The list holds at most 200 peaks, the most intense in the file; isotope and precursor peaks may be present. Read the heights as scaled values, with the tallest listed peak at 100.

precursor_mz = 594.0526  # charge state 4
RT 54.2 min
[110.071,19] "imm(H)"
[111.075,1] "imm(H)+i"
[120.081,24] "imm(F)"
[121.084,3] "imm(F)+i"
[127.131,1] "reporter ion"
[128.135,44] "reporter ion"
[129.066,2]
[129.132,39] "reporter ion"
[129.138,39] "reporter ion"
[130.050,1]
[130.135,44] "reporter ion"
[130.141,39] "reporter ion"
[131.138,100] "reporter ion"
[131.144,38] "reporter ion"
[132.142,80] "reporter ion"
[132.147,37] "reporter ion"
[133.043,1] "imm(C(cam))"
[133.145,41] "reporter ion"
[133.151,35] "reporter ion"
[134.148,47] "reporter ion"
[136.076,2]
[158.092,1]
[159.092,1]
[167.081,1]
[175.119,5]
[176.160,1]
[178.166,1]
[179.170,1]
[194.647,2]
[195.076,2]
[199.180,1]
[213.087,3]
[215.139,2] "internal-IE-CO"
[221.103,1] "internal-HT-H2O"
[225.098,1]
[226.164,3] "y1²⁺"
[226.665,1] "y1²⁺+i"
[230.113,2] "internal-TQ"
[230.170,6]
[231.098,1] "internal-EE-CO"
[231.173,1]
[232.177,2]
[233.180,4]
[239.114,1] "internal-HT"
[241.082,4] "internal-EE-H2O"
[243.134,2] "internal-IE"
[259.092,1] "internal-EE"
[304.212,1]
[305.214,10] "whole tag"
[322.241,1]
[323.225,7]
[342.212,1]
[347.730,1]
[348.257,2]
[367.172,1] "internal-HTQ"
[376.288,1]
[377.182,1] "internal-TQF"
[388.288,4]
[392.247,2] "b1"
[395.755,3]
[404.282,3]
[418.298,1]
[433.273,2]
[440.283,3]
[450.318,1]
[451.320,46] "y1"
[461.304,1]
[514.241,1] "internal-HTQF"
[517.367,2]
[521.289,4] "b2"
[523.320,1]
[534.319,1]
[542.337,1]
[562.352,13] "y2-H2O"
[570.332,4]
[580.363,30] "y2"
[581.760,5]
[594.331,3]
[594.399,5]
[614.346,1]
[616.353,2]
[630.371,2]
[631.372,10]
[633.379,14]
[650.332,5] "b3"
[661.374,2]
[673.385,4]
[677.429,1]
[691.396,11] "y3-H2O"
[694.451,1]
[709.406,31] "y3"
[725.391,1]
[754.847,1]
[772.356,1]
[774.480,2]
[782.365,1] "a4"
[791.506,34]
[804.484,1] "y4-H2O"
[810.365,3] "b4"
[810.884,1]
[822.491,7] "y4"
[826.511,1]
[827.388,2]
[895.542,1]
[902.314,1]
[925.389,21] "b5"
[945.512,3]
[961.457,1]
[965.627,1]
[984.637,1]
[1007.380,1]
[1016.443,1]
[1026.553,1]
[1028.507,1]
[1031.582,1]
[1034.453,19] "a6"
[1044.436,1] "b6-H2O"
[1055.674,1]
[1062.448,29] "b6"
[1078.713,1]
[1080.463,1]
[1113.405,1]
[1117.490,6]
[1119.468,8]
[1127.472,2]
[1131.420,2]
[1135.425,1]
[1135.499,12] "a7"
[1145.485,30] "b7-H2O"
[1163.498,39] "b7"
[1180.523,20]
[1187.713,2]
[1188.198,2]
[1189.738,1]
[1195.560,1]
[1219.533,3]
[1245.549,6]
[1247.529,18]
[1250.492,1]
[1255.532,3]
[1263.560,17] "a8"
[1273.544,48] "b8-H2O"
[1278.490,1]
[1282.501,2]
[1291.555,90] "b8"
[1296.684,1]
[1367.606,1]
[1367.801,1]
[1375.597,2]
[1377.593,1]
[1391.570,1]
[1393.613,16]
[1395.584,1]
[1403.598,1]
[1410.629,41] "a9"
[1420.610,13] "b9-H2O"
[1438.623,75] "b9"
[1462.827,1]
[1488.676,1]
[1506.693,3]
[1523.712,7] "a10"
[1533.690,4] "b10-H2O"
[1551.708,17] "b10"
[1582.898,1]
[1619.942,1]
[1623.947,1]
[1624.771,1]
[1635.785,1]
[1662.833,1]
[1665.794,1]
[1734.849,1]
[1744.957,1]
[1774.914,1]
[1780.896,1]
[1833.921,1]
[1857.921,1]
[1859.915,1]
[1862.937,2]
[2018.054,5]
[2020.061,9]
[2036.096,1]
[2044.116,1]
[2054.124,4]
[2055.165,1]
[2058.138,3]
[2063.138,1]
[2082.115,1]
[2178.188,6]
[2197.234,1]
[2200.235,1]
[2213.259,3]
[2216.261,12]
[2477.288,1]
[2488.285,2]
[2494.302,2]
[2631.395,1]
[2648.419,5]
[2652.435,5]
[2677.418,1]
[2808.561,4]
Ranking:
  [TMTpro]-SEEC[Carbamidomethyl]DHTQFLIEEK[TMTpro]: 99%
Modifications: a TMTpro tag on the N-terminus, carbamidomethylation on C4 and a TMTpro tag on K14; Theoretical neutral mass: 2372.1815 Da; Intensity explained: 77%; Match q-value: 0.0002; Protein match: Guanylate cyclase soluble subunit beta-1 (Gucy1b1, P20595); Residues: 171-184; Protein's organism: Rattus norvegicus; Observed mass: 2372.181 Da
Probable second peptide in the scan: [TMTpro]-IK[TMTpro]DIAWTEDSK[TMTpro]R (4+), giving y1 175.119, y3 694.451, b3 965.627, b4 1078.713, y8 1296.684

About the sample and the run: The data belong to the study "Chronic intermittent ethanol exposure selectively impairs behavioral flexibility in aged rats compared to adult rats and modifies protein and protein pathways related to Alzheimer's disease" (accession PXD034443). Origin (species): Rattus norvegicus. Sample details: material: hippocampus; time: aged (70 weeks old at start); tmt mix: ethanol gavage and water gavage rats; fraction: 12. Enzyme used for proteolysis: trypsin. Measurements were performed with Q Exactive HF as the instrument.